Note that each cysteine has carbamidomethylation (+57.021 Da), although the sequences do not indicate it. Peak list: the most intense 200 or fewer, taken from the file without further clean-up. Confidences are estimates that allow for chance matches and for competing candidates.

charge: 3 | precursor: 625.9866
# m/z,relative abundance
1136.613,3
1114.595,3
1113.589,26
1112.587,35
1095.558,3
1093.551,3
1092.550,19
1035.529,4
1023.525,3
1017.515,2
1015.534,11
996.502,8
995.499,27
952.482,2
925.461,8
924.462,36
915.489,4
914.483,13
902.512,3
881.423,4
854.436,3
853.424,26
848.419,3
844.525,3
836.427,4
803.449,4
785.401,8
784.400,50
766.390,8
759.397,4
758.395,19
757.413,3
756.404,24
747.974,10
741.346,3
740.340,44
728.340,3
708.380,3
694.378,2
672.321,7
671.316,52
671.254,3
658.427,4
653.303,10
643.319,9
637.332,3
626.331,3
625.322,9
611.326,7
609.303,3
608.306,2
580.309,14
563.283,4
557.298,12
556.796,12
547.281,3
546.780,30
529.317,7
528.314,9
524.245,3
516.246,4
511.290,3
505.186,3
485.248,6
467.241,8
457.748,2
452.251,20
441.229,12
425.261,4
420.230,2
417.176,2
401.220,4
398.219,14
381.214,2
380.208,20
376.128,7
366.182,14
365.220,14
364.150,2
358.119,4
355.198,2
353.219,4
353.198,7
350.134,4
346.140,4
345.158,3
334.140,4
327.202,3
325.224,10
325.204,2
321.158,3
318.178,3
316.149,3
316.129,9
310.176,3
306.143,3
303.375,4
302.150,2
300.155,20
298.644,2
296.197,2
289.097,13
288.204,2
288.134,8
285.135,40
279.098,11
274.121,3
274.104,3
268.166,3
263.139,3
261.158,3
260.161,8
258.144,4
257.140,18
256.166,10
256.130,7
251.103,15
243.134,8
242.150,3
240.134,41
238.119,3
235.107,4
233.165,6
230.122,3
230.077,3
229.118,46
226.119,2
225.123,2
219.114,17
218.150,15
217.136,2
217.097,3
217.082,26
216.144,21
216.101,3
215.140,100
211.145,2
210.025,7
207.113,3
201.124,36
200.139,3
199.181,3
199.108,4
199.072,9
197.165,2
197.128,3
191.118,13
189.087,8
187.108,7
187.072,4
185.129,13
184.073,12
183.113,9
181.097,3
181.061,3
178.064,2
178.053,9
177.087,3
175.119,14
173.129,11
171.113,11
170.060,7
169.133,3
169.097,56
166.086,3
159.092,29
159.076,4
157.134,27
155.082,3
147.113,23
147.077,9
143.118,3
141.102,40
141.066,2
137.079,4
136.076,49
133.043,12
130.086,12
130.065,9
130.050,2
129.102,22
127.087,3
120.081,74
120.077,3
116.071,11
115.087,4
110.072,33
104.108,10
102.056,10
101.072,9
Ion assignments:
- 147.11: y1
- 218.15: y2
- 365.22: y3
- 183.11: y3²⁺
- 452.25: y4
- 580.31: y5
- 740.34: y6
- 853.42: y7
- 924.46: y8
- 995.50: y9
- 1092.55: y10
- 546.78: y10²⁺
- 285.14: b2
- 398.22: b3
- 485.25: b4
- 671.32: b6
- 784.40: b7
- 441.23: b8²⁺
- 952.48: b9
- 1023.53: b10
- 1136.61: b11
- 129.10: y1-H2O
- 130.09: y1-NH3
- 200.14: y2-H2O
- 201.12: y2-NH3
- 563.28: y5-NH3
- 380.21: b3-H2O
- 467.24: b4-H2O
- 298.64: b5-H2O²⁺
- 653.30: b6-H2O
- 766.39: b7-H2O
- 257.14: a2
- 643.32: a6
- 756.40: a7
- 240.13: int. PAA
- 256.17: int. AAL
- 268.17: int. GLP
- 274.10: int. SEG
- 288.13: int. SFA-H2O
- 300.16: int. EGL
- 306.14: int. SFA
- 345.16: int. ALC
- 353.22: int. LPAA
- 358.12: int. CQS-H2O
- 376.13: int. CQS
- 101.07: immonium Q
- 102.06: immonium E
- 110.07: immonium H
- 120.08: immonium F
- 133.04: immonium C(cam)
- 258.14: a2 13C
- 381.21: b3-H2O 13C
- 547.28: y10²⁺ 13C
- 672.32: b6 13C
- 741.35: y6 13C
- 757.41: a7 13C
- 785.40: b7 13C
- 925.46: y8 13C
- 996.50: y9 13C
- 1093.55: y10 13C
Proposed peptide: HFLSEGLPAALCQSFAK 0.99
Calculated mass: 1874.9349 Da | Mass error: +1.6 ppm | Intensity explained: 46% | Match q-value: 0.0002 | Measured neutral mass: 1874.938 Da

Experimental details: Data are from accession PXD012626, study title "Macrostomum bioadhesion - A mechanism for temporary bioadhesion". Sample: Macrostomum lignano. The sample: strain: DV1; material: tail tissue; extract: deglycosylated. The protease used was trypsin. Measured on Q Exactive (HCD).